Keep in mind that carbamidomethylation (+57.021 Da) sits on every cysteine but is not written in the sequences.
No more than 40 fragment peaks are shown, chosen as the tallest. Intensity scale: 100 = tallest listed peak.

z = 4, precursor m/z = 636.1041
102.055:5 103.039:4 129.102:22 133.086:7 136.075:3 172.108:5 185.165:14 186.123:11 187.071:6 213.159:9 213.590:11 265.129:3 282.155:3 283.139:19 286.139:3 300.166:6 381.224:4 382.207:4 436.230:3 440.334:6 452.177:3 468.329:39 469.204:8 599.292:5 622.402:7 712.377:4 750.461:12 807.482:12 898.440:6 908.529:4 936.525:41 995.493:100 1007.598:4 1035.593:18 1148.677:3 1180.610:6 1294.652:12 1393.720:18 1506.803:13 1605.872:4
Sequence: VRLVPGQGEVIVNGKPGEIYFNR
Posterior probability: 0.99
Other possibilities: none in contention
Modified residues: none
Calculated monoisotopic mass: 2540.3863 Da
Precursor mass error: +0.4 ppm
Matched intensity: 87%
Bond coverage: 14 of 22
Source protein: Small ribosomal subunit protein uS9 (rpsI, P73293)
Protein's organism: Synechocystis sp.
Measured neutral mass: 2540.387 Da
Order not fixed by the main ion series: V1-V4, P5-G6, G14-K15, G17-E18, F21-R23
Peaks accounted for:
mz,ion
995.493,y8
936.525,b9
468.329,b4
283.139,internal PGQ
1035.593,b10
1393.720,y12
185.165,internal LV-CO
1506.803,y13
807.482,b8
750.461,b7
1294.652,y11
186.123,internal GK
213.159,internal LV
469.204,internal PGQGE
622.402,b6
187.071,internal GE
1180.610,y10
440.334,a4
300.166,internal NGK
898.440,y7
102.055,imm(E)
599.292,y4
1605.872,y14
908.529,a9
712.377,y5
382.207,internal VPGQ
1007.598,a10
1148.677,b11
286.139,internal GEV
436.230,y3
136.075,imm(Y)

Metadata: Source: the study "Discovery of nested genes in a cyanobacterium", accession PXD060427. The sample was prepared from Synechocystis sp. PCC 6803. The sample: strain: PCC 6803; material: cells; genotype: wild type with plasmid pVZ322S expressing Slr1079-3xFLAG; treatment: bait: Slr1079-3xFLAG; time: 24 h after rhamnose induction; medium: CD medium (high-density cultivation); extract: anti-FLAG co-immunoprecipitation eluate. Proteins were cut into peptides with trypsin. Instrument | Q Exactive HF. Fragment peaks have been charge-reduced to 1+ wherever their charge could be determined.